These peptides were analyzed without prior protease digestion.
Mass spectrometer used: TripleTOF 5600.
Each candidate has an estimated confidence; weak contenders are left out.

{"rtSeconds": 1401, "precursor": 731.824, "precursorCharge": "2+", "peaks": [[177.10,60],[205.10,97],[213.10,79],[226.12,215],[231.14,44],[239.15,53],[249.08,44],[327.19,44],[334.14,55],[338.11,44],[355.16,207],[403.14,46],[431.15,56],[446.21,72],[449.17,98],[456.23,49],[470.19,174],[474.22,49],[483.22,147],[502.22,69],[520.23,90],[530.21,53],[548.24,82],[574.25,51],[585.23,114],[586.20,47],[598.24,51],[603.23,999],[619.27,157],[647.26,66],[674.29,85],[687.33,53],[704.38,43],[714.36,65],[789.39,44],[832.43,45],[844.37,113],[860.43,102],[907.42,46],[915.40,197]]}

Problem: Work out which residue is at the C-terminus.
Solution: Aspartate (D)

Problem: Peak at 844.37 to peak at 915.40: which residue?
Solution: It works out to 71.03, which fits alanine (A) (residue mass 71.04).

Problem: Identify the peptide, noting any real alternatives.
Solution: GFEDVAIGAPQEDD
How sure: 99%
Competing matches: none found

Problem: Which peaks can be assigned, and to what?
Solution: 603.23 = y5, 915.40 = y9, 470.19 = PQED internal, 619.27 = b6, 585.23 = y5-H2O, 844.37 = y8, 860.43 = b9, 449.17 = b4, 205.10 = b2, 548.24 = b5, 714.36 = b7-H2O, 177.10 = a2, 431.15 = b4-H2O, 334.14 = b3, 586.20 = y5-NH3, 832.43 = a9, 249.08 = y2, 789.39 = b8